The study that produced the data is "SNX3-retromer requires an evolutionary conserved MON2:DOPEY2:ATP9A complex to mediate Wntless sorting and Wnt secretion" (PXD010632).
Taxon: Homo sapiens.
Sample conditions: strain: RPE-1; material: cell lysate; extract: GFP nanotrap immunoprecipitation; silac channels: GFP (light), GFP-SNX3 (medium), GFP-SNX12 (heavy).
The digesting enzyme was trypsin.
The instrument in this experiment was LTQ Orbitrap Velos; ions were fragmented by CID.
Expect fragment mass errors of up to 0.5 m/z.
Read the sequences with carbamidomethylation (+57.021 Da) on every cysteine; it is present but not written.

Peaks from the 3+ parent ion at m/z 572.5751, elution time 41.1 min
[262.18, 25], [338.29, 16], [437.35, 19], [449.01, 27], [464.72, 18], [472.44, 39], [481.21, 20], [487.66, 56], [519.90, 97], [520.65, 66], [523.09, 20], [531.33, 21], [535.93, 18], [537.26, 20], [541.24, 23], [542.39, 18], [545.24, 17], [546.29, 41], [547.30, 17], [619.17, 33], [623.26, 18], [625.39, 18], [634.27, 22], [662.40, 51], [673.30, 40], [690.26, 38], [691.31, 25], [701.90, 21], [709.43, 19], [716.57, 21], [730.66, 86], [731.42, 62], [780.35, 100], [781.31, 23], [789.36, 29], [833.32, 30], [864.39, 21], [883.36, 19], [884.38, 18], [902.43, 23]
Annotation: 449.01 (y3 +YMK[Label:13C(6)15N(2)]), 673.30 (y5 +SH), 833.32 (y6 +C), 662.40 (y10^2), 730.66 (y11^2 +H), 487.66 (y11^3), 780.35 (y12^2 +V), 623.26 (b6), 883.36 (b8 +ME), 634.27 (b11^2 +CSH), 625.39 (b11-H2O^2)
Top hit: GVVHDDMECSHYMK[Label:13C(6)15N(2)] (99%)
Molecular formula: C64[13C]6H106N18[15N]2O24S3 | Monoisotopic mass: 1714.6993 Da | Precursor error: +2.4 ppm | Bonds covered: 7 of 13 | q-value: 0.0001 | Species: Homo sapiens | Order taken from the database: G1-V2, M7-E8, S10-H11, Y12-K14